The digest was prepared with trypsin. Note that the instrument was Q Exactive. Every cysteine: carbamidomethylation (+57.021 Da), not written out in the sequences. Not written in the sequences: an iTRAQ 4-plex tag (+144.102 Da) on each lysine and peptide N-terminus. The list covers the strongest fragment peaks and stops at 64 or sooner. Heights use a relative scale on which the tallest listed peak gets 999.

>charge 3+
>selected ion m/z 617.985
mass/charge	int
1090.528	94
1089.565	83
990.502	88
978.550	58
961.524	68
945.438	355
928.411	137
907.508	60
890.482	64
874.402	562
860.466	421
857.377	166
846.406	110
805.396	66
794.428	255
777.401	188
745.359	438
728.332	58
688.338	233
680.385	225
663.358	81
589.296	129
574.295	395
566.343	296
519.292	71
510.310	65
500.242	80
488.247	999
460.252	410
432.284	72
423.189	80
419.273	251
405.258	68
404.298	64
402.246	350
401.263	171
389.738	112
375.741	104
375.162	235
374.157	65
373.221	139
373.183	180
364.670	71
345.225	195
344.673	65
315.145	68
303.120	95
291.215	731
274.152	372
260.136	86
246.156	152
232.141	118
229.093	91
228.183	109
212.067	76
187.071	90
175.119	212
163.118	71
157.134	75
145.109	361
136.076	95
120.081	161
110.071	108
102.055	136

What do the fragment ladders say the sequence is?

At charge 3+, a precursor m/z of 617.985 gives a neutral mass of 1850.933 Da.

Stepping through the y ions from the C-terminus, beginning from water plus a proton (19.018):
y1 291.215: +272.197 = K(+144.10)
y2 419.273: +128.058 = Q
y3 566.343: +147.070 = F
y4 680.385: +114.042 = N
y5 794.428: +114.043 = N
y6 907.508: +113.080 = L/I
y7 978.550: +71.042 = A
MH+ minus the last y ion: 873.39 = a gap, left open

b series, read from the N-terminus, starting from a proton (1.007):
b1 232.141: +231.134 = S with the terminal +144.10
b2 345.225: +113.084 = L/I
b3 460.252: +115.027 = D
b4 574.295: +114.043 = N
b5 688.338: +114.043 = N
b6 745.359: +57.021 = G
b7 874.402: +129.043 = E
b8 945.438: +71.036 = A

The peptide in the match is SLDNNGEALNNFQK, at 1850.937 Da by calculation. The ladders do not distinguish L from I.

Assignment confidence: almost certain, 99%
Peak annotations: 102.055 -> imm(E) | 120.081 -> imm(F) | 145.109 -> cleaved tag | 187.071 -> int GE | 229.093 -> int NN | 232.141 -> b1 | 291.215 -> y1 | 345.225 -> b2 | 401.263 -> y2-H2O | 402.246 -> y2-NH3 | 419.273 -> y2 | 460.252 -> b3 | 566.343 -> y3 | 574.295 -> b4 | 663.358 -> y4-NH3 | 680.385 -> y4 | 688.338 -> b5 | 728.332 -> b6-NH3 | 745.359 -> b6 | 777.401 -> y5-NH3 | 794.428 -> y5 | 846.406 -> a7 | 857.377 -> b7-NH3 | 874.402 -> b7 | 890.482 -> y6-NH3 | 907.508 -> y6 | 928.411 -> b8-NH3 | 945.438 -> b8 | 961.524 -> y7-NH3 | 978.550 -> y7